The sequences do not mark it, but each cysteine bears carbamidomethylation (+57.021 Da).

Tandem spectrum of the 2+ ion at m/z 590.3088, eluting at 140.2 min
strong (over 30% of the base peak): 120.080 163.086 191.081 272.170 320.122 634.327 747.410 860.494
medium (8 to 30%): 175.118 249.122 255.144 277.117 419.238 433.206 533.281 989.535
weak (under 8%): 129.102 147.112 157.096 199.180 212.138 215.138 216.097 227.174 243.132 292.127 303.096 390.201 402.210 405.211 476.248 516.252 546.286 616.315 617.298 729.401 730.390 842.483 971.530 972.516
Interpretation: (carb)-FELLTNFPR
Est. probability: 0.99
Precursor error: -4.5 ppm | Explained intensity: 93% | Cleavages seen: 8 of 8 | Organism: Homo sapiens
Explained peaks: 175.12: y1 +R | 272.17: y2 +P | 419.24: y3 +F | 533.28: y4 +N | 634.33: y5 +T | 747.41: y6 +L | 860.49: y7 +L | 989.54: y8 +E | 191.08: b1 +(carb)-F | 320.12: b2 +E | 433.21: b3 +L | 546.29: b4 +L | 255.14: y2-NH3 | 402.21: y3-NH3 | 516.25: y4-NH3 | 616.32: y5-H2O | 617.30: y5-NH3 | 729.40: y6-H2O | 730.39: y6-NH3 | 842.48: y7-H2O | 971.53: y8-H2O | 972.52: y8-NH3 | 163.09: a1 | 292.13: a2 | 405.21: a3 | 199.18: int(LL-CO) | 215.14: int(LT) | 216.10: int(TN) | 227.17: int(LL) | 243.13: int(EL) | 476.25: int(LTNF) | 120.08: F immonium

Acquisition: In terms of species, the sample is from Homo sapiens. Conditions of this sample: run type: fraction series; strain: HEK293; material: cells; dose: 1 mg peptide; fraction: 01. Digestion protease: trypsin. Fragmentation: HCD.